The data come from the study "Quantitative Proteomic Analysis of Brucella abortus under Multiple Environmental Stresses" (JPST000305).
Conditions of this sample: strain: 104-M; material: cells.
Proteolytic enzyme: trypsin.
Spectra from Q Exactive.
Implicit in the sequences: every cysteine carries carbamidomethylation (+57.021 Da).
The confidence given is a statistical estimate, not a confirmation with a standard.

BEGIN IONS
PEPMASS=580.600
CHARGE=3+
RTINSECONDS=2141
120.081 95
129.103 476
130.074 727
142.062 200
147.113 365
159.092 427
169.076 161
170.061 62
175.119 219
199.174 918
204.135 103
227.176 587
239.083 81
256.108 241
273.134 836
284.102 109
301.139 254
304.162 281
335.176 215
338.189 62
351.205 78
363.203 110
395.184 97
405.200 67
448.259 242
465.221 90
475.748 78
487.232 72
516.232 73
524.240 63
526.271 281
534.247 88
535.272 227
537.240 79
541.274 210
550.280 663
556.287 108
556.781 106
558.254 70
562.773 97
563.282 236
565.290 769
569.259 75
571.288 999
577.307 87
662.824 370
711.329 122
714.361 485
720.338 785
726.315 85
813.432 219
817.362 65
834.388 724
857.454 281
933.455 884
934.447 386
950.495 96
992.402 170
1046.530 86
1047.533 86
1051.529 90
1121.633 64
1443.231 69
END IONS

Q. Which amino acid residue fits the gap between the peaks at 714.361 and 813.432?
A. Observed 99.071, residue mass 99.068, matched to valine (V).

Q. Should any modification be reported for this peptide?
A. No, there is none to report.

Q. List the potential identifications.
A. NWDSGETHVHELGMK
ID confidence: 99%
Next best: -

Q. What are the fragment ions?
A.
m/z 129.103: y(1)-H2O
m/z 147.113: y(1)
m/z 159.092: immonium W
m/z 273.134: a(2)
m/z 284.102: b(2)-NH3
m/z 335.176: y(3)
m/z 448.259: y(4)
m/z 475.748: y(8)^2
m/z 526.271: y(9)^2
m/z 577.307: y(5)
m/z 662.824: y(12)^2
m/z 711.329: y(13)-H2O^2
m/z 714.361: y(6)
m/z 720.338: y(13)^2
m/z 813.432: y(7)
m/z 933.455: y(8)-NH3
m/z 950.495: y(8)
m/z 1051.529: y(9)

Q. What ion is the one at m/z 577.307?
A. The ion observed at m/z 577.307 is y(5). It represents the last 5 residues (ELGMK), charge 1+.

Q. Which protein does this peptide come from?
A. Smp-30/Cgr1 family protein, hypothetical (BruAb1_2105, Q57AD2), residues 43 to 57.

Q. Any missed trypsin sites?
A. Missed cleavages: none.